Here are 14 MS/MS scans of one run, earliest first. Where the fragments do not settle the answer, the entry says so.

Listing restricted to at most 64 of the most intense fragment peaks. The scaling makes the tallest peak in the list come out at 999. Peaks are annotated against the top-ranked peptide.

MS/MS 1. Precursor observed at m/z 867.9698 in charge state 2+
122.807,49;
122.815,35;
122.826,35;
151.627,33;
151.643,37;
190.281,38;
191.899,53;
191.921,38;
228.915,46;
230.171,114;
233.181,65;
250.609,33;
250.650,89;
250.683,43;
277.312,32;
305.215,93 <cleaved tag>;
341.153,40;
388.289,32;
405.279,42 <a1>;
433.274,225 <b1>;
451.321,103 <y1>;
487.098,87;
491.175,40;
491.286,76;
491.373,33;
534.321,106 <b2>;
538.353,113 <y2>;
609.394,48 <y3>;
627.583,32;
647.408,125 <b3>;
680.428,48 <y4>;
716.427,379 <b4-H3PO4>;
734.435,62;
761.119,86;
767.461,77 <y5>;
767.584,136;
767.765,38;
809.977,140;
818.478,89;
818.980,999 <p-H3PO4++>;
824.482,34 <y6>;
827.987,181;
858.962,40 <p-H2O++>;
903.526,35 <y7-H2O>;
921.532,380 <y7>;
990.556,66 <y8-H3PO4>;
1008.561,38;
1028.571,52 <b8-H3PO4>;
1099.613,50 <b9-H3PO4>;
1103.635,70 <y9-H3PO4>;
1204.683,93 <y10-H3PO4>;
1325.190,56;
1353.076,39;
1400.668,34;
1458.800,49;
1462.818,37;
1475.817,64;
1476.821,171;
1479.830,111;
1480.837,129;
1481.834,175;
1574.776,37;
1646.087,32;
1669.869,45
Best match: [+304.2071]-QTIS[+79.9663]PGSAASK[+304.2071] 99%
Formula: C59[13C]14H126N15[15N]4O26P
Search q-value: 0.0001
Source protein: Neuron navigator 3 (Nav3, Q80TN7)
Protein positions: 540-550

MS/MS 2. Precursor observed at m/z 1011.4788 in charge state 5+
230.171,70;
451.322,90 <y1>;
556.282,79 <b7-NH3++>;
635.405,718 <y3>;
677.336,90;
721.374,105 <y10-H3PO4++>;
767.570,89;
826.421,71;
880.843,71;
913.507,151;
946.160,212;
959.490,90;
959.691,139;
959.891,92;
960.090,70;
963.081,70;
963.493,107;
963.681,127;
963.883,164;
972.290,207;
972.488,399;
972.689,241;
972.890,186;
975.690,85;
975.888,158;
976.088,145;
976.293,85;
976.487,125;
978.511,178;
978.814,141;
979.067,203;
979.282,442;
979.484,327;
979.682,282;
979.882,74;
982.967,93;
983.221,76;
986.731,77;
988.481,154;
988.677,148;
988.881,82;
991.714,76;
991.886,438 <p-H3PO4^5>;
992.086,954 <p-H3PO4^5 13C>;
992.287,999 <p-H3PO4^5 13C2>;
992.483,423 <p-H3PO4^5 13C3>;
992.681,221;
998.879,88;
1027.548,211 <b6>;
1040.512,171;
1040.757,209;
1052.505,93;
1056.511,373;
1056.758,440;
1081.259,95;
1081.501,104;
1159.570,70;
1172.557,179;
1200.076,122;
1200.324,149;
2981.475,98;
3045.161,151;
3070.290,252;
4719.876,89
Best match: [+304.2071]-HLTQQDTRPAEQSLDM[+15.9949]DDK[+304.2071]DYSEADGLS[+79.9663]ERTT[+79.9663]PSK[+304.2071] 25%; alternatively [+304.2071]-HLTQQDTRPAEQSLDM[+15.9949]DDK[+304.2071]DYSEADGLSERT[+79.9663]T[+79.9663]PSK[+304.2071] 10%; alternatively [+304.2071]-HLTQQDTRPAEQSLDM[+15.9949]DDK[+304.2071]DYSEADGLS[+79.9663]ERT[+79.9663]TPSK[+304.2071] 5%; alternatively anything else 60%
Localization is not certain.

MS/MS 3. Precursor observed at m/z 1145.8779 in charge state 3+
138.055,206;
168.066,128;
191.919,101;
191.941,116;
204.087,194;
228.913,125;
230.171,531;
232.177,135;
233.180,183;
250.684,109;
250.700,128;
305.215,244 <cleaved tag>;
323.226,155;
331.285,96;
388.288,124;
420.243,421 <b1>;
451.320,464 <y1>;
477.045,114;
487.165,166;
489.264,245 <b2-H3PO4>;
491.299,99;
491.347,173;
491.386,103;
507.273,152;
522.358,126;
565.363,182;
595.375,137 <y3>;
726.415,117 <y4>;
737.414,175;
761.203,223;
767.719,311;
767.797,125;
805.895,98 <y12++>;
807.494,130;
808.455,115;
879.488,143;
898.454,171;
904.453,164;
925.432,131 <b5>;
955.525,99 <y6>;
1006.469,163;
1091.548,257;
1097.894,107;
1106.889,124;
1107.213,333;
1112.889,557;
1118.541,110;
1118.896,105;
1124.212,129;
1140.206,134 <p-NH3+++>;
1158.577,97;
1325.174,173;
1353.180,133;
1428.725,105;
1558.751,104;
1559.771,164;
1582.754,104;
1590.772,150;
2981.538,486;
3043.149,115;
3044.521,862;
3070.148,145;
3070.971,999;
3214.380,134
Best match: [+304.2071]-DS[+79.9663]PIQSC[+57.0215]QDLTPVSHSQSETQMGSK[+304.2071] 55%; alternatively [+304.2071]-DSPIQS[+79.9663]C[+57.0215]QDLTPVSHSQSETQMGSK[+304.2071] 25%; alternatively anything else 20%
Localization is not certain.
Source protein: Netrin receptor DCC (Dcc, P70211)
Protein positions: 1177-1201

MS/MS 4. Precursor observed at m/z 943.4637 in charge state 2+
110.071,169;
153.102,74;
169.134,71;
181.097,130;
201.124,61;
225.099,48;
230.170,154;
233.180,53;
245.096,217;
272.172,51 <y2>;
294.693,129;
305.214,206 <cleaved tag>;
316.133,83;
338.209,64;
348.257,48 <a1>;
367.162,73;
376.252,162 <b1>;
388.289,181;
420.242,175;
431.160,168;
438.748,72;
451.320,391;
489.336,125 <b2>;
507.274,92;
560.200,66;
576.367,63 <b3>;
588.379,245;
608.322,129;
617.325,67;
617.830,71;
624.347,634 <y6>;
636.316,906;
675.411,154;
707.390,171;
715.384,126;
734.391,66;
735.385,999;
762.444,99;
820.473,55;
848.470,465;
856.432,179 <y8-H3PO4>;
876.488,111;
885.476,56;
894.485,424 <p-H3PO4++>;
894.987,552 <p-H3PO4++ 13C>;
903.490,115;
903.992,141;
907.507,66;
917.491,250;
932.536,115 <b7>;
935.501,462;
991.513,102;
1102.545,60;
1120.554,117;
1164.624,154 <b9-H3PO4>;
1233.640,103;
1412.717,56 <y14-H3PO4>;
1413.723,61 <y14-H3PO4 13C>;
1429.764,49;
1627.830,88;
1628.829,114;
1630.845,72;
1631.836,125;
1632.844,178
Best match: [+304.2071]-ALSAGLDYS[+79.9663]PPSAPR 90%
Formula: C74[13C]7H130N19[15N]2O28P
Source protein: Ataxin-1 (Atxn1, P54254)
Protein positions: 79-93

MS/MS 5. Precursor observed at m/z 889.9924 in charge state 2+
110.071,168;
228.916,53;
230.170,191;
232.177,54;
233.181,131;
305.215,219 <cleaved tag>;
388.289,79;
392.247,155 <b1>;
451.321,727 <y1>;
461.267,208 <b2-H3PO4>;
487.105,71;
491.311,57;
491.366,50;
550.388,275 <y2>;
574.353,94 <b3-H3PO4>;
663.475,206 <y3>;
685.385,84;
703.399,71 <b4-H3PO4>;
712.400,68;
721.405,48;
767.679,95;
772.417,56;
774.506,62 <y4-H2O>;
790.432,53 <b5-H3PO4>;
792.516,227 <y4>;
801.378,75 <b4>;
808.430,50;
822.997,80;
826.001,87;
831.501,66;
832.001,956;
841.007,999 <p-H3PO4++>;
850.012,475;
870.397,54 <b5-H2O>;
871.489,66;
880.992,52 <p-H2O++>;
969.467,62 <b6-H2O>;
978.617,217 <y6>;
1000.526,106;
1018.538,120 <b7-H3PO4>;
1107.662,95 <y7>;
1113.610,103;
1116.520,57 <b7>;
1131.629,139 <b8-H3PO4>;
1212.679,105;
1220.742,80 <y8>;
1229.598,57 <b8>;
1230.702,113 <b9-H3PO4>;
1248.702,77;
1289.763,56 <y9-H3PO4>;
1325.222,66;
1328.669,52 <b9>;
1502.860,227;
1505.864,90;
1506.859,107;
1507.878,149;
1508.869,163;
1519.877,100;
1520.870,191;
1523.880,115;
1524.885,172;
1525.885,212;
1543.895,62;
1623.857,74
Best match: [+304.2071]-SS[+79.9663]LESVELVK[+304.2071] 99%
Formula: C63[13C]14H134N13[15N]4O27P
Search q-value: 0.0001
Source protein: INSYN2B protein (Insyn2b, Q6GQV1)
Protein positions: 16-25

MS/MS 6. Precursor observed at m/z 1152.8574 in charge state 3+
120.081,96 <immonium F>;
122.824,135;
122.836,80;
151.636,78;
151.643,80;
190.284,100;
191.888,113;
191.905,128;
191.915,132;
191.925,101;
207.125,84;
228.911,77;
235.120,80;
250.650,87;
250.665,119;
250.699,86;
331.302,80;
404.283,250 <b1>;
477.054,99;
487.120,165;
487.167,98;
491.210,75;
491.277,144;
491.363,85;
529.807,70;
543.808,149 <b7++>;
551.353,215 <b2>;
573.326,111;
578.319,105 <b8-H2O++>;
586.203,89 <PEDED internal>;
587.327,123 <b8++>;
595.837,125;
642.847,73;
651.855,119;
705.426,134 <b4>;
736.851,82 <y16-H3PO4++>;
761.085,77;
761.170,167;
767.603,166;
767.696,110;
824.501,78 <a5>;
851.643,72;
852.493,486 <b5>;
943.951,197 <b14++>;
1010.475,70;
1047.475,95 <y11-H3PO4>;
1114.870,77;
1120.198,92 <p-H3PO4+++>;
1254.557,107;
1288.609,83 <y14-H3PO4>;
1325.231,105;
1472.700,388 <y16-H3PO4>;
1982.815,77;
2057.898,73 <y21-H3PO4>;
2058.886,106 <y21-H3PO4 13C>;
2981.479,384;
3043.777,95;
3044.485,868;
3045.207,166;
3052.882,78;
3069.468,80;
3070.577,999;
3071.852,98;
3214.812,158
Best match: [+304.2071]-VFPGFPHSQPEDEDPSAGLGEEGS[+79.9663]SGSLSR 30%; alternatively [+304.2071]-VFPGFPHSQPEDEDPSAGLGEEGSS[+79.9663]GSLSR 25%; alternatively [+304.2071]-VFPGFPHSQPEDEDPSAGLGEEGSSGS[+79.9663]LSR 15%; alternatively [+304.2071]-VFPGFPHSQPEDEDPSAGLGEEGSSGSLS[+79.9663]R 15%
Localization is not certain.
Source protein: Myosin phosphatase Rho-interacting protein (Mprip, Q5SWZ5)
Protein positions: 1097-1126

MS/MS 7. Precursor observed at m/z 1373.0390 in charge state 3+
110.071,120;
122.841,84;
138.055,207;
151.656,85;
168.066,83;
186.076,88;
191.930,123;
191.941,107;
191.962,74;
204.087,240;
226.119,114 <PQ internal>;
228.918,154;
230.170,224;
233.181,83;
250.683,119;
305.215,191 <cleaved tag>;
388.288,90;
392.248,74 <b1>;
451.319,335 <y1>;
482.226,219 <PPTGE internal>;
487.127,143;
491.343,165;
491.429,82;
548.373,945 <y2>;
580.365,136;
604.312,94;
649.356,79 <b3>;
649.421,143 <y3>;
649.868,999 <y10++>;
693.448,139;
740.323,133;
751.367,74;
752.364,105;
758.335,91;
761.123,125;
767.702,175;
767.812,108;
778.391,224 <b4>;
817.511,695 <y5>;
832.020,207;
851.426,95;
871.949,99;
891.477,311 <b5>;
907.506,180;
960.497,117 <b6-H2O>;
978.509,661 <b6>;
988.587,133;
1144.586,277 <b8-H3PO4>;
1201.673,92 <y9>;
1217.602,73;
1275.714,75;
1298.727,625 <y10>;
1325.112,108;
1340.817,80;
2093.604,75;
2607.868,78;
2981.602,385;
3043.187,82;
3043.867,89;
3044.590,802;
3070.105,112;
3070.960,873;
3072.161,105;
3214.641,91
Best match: [+304.2071]-SQEELSPS[+79.9663]PPLLNPSTPQSTESQPPTGEPATPK[+304.2071] 75%; alternatively [+304.2071]-SQEELSPSPPLLNPST[+79.9663]PQSTESQPPTGEPATPK[+304.2071] 5%; alternatively anything else 20%
Localization is not certain.

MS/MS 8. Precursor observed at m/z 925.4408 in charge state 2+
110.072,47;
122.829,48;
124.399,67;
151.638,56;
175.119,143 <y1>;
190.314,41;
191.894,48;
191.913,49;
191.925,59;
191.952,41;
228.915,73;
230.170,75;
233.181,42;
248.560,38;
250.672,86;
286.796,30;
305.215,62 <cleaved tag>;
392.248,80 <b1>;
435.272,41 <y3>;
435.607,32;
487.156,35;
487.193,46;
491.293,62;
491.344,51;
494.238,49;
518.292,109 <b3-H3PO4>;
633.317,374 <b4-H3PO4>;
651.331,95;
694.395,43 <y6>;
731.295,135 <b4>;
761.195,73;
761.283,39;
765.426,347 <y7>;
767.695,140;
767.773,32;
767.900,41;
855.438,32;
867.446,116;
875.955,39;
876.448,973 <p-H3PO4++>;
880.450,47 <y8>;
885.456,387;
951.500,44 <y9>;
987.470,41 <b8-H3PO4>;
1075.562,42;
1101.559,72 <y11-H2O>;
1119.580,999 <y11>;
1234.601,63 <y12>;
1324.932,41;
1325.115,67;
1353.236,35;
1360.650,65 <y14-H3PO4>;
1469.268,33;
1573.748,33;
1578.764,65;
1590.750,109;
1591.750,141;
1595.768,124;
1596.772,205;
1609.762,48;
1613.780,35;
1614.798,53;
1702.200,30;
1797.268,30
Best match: [+304.2071]-SGS[+79.9663]DPAADAATSFLR 98%
Formula: C69[13C]7H122N19[15N]2O30P
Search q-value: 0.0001

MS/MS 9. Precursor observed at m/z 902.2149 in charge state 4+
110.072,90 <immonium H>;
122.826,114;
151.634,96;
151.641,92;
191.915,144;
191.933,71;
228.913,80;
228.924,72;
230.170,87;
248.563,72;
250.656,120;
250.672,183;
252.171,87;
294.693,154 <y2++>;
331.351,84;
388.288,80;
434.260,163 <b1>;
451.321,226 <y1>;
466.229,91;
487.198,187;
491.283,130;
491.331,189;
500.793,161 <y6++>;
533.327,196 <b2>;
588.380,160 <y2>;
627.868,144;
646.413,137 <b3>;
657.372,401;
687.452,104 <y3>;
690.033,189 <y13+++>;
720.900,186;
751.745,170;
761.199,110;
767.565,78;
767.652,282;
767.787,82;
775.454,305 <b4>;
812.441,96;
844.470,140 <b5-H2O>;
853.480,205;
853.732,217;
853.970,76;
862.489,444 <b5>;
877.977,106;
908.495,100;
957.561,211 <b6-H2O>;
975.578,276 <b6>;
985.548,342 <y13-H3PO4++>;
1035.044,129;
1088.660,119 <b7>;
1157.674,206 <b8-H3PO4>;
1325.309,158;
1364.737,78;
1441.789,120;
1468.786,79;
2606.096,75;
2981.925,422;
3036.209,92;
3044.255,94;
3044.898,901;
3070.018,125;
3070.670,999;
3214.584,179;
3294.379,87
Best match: [+304.2071]-EVLESILS[+79.9663]PGEPGDQK[+304.2071]AS[+79.9663]PTDVHK[+304.2071] 98%
Formula: C133[13C]21H254N32[15N]6O55P2
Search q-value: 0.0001
Source protein: Phostensin (Ppp1r18, Q8BQ30)
Protein positions: 217-240

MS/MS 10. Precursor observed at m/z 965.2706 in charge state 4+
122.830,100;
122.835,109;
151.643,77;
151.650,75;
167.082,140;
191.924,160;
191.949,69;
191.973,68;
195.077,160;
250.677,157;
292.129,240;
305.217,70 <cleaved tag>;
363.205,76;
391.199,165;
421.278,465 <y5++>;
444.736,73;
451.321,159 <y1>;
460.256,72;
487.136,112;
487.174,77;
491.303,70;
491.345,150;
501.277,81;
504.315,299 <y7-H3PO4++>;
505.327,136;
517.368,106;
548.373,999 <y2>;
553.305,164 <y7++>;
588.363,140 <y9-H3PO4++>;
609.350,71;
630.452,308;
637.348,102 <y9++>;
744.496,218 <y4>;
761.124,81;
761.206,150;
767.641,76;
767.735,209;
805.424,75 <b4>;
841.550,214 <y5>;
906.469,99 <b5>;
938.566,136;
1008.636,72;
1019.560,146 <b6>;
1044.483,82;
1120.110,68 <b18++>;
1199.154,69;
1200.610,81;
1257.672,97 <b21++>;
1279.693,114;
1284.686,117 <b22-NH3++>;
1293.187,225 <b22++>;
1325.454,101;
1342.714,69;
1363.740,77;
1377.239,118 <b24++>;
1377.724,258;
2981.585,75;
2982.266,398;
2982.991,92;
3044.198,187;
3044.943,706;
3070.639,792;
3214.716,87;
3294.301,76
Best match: [+304.2071]-EEELTLVVVPRPEGVGTESSTAPAPS[+79.9663]PPVPK[+304.2071] 90%
Formula: C156[13C]14H280N37[15N]4O57P
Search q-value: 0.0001
Source protein: Capping protein inhibiting regulator of actin like (Cracdl, E9Q3M9)
Protein positions: 687-717

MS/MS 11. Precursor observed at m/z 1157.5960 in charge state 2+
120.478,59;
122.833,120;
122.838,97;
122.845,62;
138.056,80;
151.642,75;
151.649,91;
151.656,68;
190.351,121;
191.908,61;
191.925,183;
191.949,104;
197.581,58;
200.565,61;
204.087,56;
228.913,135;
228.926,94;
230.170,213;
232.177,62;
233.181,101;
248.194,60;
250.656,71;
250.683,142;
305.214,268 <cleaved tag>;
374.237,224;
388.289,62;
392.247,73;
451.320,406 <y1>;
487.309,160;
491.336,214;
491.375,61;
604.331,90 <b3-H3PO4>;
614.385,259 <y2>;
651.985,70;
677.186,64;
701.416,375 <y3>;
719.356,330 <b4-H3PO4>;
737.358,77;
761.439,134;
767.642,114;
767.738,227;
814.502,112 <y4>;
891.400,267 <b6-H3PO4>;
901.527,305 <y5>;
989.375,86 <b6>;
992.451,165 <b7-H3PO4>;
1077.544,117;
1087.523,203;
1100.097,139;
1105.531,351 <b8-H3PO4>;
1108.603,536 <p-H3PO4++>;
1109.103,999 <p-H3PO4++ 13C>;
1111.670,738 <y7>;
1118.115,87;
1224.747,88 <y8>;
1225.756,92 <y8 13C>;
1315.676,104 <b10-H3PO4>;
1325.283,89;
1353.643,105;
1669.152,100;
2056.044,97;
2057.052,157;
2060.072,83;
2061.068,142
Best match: [+304.2071]-S[+79.9663]TEDGDTLPLSLSYK[+304.2071] 50%; alternatively [+304.2071]-ST[+79.9663]EDGDTLPLSLSYK[+304.2071] 45%
Localization is not certain.
Source protein: Diphosphomevalonate decarboxylase (Mvd, Q99JF5)
Protein positions: 96-110

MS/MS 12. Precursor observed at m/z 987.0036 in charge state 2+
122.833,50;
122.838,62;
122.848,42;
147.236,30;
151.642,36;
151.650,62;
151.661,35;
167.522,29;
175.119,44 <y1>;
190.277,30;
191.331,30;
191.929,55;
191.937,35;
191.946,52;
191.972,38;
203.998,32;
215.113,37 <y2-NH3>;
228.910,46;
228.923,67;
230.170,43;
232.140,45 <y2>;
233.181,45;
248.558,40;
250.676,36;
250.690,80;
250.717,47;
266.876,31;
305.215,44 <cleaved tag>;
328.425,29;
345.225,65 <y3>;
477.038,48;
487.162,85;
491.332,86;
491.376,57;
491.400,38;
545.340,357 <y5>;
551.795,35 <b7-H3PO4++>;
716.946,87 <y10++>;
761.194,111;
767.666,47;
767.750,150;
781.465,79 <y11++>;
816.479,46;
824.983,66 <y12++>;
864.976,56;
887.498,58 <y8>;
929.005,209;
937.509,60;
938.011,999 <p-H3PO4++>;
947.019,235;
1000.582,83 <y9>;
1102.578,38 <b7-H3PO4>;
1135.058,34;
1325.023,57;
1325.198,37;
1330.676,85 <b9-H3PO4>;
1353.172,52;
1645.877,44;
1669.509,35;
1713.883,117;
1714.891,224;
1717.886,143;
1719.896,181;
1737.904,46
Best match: [+42.0106]-S[+79.9663]DSEK[+304.2071]LNLDSIIGR 90%; alternatively [+42.0106]-SDS[+79.9663]EK[+304.2071]LNLDSIIGR 10%
Localization is not certain.
Formula: C74[13C]7H139N20[15N]2O32P
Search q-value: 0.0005
Source protein: Serine/threonine-protein phosphatase PP1-alpha catalytic subunit (Ppp1ca, P62137)
Protein positions: 2-15

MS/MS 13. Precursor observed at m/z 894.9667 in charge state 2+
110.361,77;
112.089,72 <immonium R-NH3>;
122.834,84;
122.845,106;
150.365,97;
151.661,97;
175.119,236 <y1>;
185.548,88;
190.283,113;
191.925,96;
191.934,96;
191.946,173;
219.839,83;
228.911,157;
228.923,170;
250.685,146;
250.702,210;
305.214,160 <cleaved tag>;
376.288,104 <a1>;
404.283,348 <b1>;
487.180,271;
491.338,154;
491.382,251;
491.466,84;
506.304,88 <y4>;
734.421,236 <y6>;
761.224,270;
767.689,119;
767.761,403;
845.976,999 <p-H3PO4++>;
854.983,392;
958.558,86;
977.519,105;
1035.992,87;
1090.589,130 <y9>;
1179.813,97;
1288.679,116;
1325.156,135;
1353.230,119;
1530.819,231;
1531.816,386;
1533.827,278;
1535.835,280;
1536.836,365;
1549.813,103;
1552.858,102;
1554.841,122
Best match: [+304.2071]-VQS[+79.9663]LQDEVAFLR 99%
Formula: C70[13C]7H127N18[15N]2O26P
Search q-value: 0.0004
Source protein: Neurofilament medium polypeptide (Nefm, P08553)
Protein positions: 222-233

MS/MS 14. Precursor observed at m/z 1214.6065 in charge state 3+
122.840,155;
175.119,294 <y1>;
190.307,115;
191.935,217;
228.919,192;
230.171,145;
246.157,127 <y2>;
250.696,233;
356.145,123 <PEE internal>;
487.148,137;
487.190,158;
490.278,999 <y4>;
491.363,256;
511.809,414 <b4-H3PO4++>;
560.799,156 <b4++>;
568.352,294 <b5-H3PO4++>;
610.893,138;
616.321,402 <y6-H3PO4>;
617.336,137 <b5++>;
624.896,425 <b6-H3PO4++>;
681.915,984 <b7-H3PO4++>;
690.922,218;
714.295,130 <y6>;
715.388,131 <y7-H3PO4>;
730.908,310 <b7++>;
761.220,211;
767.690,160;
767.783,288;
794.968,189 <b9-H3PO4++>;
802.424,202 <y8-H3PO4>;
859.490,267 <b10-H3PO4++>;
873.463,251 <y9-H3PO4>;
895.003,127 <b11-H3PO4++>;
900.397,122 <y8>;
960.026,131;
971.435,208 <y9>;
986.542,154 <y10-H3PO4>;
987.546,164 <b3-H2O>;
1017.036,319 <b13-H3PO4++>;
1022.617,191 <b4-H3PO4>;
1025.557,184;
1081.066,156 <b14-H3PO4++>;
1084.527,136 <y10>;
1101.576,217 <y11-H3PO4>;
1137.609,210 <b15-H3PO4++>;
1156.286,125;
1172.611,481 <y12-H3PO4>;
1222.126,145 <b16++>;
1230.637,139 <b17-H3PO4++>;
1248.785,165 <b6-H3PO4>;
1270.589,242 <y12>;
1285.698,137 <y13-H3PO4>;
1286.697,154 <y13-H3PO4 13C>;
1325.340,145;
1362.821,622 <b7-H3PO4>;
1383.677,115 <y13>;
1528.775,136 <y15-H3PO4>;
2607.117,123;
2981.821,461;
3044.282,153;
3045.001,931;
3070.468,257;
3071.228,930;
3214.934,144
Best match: [+304.2071]-S[+79.9663]K[+304.2071]TDLLNPEEAEDQLADIASVGS[+79.9663]PFAR 85%; alternatively [+304.2071]-SK[+304.2071]T[+79.9663]DLLNPEEAEDQLADIASVGS[+79.9663]PFAR 5%
Localization is not certain.
Formula: C139[13C]14H249N35[15N]4O58P2
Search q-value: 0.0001
Source protein: Voltage-dependent P/Q-type calcium channel subunit alpha-1A (Cacna1a, P97445)
Protein positions: 431-457

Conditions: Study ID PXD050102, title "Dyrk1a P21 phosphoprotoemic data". Organism of origin: Mus musculus. Experimental condition: material: whole brain; time: postnatal day 21; extract: phosphopeptide immunoaffinity enrichment. The enzyme used for digestion was trypsin. The instrument was Orbitrap Fusion, and the fragmentation method was HCD.